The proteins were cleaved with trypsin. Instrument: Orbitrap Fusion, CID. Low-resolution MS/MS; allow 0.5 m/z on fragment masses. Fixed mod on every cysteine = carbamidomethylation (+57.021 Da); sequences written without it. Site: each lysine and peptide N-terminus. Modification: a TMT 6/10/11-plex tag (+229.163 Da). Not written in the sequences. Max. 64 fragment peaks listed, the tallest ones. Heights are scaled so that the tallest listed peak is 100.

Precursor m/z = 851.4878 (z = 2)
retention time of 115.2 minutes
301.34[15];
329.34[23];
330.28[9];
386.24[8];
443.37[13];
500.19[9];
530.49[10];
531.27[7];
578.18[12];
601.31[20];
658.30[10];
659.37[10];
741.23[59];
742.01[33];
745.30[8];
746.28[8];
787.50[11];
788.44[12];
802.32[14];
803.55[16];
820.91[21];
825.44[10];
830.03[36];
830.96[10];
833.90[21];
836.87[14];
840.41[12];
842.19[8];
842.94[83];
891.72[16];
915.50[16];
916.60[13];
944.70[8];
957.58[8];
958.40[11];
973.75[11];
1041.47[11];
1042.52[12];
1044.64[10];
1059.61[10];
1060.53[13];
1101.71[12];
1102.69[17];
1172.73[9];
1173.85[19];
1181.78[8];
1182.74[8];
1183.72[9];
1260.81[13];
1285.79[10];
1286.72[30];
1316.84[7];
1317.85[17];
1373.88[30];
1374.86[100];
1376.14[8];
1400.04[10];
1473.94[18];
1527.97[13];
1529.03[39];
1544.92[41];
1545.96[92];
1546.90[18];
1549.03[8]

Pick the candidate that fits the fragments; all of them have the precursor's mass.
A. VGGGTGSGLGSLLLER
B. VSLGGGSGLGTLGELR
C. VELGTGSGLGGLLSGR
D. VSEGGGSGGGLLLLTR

Answer A: VGGGTGSGLGSLLLER.

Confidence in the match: very high, 99%
Fragment matches: precursor-H2O(2+) 842.94; y15 1373.88; b1 329.34; b5 601.31; b9 915.50; a1 301.34; b8 802.32; b3 443.37; b15 1527.97; y11 1101.71; b11-H2O 1041.47; y7 787.50; b13 1285.79; y10 1044.64; b6 658.30; y4 530.49; b11 1059.61; b12 1172.73; b4 500.19; b2 386.24; b7 745.30; y9 957.58; y14 1316.84